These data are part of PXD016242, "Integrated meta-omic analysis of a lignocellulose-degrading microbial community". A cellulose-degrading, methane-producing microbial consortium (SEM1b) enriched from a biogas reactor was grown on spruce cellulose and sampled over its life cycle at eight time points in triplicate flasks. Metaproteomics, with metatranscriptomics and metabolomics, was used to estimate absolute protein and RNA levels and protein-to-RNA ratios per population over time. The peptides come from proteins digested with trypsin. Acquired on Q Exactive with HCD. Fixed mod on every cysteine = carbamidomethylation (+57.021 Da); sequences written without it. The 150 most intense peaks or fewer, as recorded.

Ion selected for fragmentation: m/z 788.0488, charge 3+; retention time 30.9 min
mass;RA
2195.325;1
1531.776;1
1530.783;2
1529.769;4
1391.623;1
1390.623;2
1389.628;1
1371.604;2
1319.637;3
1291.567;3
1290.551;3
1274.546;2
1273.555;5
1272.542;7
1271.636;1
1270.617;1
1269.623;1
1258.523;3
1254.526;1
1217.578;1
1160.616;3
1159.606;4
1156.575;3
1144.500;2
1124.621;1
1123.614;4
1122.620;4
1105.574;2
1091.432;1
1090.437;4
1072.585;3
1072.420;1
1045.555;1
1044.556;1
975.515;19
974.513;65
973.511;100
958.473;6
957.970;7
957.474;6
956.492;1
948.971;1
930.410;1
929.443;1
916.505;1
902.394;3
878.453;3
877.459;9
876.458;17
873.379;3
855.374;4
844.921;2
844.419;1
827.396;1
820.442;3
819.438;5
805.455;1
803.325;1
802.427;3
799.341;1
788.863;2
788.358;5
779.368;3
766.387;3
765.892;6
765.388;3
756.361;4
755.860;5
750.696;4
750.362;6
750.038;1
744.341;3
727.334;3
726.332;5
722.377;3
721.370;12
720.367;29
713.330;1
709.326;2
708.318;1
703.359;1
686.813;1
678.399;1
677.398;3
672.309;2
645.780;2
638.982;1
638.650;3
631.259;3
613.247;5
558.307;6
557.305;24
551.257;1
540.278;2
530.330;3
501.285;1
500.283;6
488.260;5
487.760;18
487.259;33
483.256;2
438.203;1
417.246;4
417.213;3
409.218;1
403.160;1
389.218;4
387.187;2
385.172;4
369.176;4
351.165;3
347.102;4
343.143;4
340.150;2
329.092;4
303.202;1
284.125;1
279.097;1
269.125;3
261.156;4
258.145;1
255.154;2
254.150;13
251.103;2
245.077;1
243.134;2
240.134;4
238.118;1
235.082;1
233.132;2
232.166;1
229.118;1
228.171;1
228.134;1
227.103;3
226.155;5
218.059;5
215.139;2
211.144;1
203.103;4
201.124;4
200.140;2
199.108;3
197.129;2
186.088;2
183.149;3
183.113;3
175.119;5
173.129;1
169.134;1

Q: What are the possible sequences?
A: EKEEDIEGCLSVPGVYGPVER (near certain)

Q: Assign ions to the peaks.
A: 169.134 -> internal-VP-CO, 173.129 -> internal-LS-CO, 175.119 -> y_1, 183.113 -> internal-LS-H2O, 197.129 -> internal-VP, 201.124 -> internal-LS, 215.139 -> internal-IE-CO, 218.059 -> internal-GC, 229.118 -> internal-DI, 240.134 -> b_2-H2O, 243.134 -> internal-IE, 245.077 -> internal-ED, 254.150 -> internal-VPG, 255.154 -> internal-VPG isotope, 258.145 -> b_2, 329.092 -> internal-EGC-H2O, 347.102 -> internal-EGC, 369.176 -> b_3-H2O, 387.187 -> b_3, 417.213 -> internal-PGVY, 483.256 -> y_4-NH3, 487.259 -> y_9++, 487.760 -> y_9++ isotope, 488.260 -> y_9++ 2nd isotope, 500.283 -> y_4, 501.285 -> y_4 isotope, 540.278 -> y_5-NH3, 557.305 -> y_5, 558.307 -> y_5 isotope, 613.247 -> b_5-H2O, 631.259 -> b_5, 645.780 -> b_11++, 720.367 -> y_6, 721.370 -> y_6 isotope, 722.377 -> y_6 2nd isotope, 726.332 -> b_6-H2O, 727.334 -> b_6-H2O isotope, 744.341 -> b_6, 819.438 -> y_7, 820.442 -> y_7 isotope, 855.374 -> b_7-H2O, 873.379 -> b_7, 876.458 -> y_8, 877.459 -> y_8 isotope, 930.410 -> b_8, 956.492 -> y_9-NH3, 973.511 -> y_9, 974.513 -> y_9 isotope, 975.515 -> y_9 2nd isotope, 1072.420 -> b_9-H2O, 1072.585 -> y_10, 1090.437 -> b_9, 1091.432 -> b_9 isotope, 1159.606 -> y_11, 1160.616 -> y_11 isotope, 1272.542 -> b_11-H2O, 1273.555 -> b_11-H2O isotope, 1290.551 -> b_11, 1371.604 -> b_12-H2O, 1389.628 -> b_12, 1390.623 -> b_12 isotope, 1391.623 -> b_12 2nd isotope

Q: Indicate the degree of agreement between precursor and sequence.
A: Computed m/z 788.0459, giving +3.7 ppm error.

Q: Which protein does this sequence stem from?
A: Peptide deformylase (def, B5Y7H9, Coprothermobacter proteolyticus), residues 80 to 100.

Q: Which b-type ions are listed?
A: b2, b3, b5, b6, b7, b8, b9, b11 and b12.

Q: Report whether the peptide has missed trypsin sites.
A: The enzyme failed to cut after K2, giving a count of 1.